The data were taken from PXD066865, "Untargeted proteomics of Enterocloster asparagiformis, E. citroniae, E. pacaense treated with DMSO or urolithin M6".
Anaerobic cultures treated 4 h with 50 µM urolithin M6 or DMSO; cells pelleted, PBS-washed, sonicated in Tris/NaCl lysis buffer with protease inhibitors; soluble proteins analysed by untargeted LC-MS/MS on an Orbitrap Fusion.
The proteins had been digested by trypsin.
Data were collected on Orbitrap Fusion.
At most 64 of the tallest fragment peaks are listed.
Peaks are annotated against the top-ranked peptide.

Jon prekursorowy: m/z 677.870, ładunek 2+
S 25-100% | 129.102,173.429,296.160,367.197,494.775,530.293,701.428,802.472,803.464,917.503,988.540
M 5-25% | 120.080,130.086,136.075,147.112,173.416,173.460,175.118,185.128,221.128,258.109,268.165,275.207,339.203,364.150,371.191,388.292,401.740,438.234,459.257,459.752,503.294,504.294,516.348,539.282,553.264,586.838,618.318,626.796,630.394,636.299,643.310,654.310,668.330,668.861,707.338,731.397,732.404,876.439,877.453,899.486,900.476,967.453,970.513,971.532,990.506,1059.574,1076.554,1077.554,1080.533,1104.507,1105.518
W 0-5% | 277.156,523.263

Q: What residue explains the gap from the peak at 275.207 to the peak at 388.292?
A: Here the gap is 113.085, a match for leucine or isoleucine (L/I) with its residue mass of 113.084.

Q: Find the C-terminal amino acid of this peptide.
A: The residue is lysine (K).

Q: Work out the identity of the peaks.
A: 147.11 -> y1, 275.21 -> y2, 388.29 -> y3, 516.35 -> y4, 630.39 -> y5, 701.43 -> y6, 802.47 -> y7, 401.74 -> y7^2+, 917.50 -> y8, 459.26 -> y8^2+, 988.54 -> y9, 494.78 -> y9^2+, 1059.57 -> y10, 530.29 -> y10^2+, 586.84 -> y11^2+, 296.16 -> b3, 367.20 -> b4, 438.23 -> b5, 553.26 -> b6, 654.31 -> b7, 967.45 -> b10, 1080.53 -> b11, 129.10 -> y1-H2O, 130.09 -> y1-NH3, 899.49 -> y8-H2O, 900.48 -> y8-NH3, 636.30 -> b7-H2O, 707.34 -> b8-H2O, 268.17 -> a3, 339.20 -> a4, 668.86 -> p-H2O^2+, 185.13 -> int. AL, 258.11 -> int. AAD, 371.19 -> int. LAAD

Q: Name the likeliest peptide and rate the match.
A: [-17.0265]-QALAADTANQLKK
Confidence in the match: 99%

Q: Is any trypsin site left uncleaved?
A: Missed sites: 1, after K12.

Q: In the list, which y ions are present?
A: y1, y2, y3, y4, y5, y6, y7, y8, y9, y10 and y11.

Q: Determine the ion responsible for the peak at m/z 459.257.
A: At m/z 459.257 the ion is y8^2+, which denotes the last 8 residues (DTANQLKK), charge 2+.

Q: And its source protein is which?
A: Peptide/nickel transport system substrate-binding protein (ABID13_004945, A0ABV2G4T2, Enterocloster citroniae), residues 419 to 431; number of other genes with the same peptide: 1.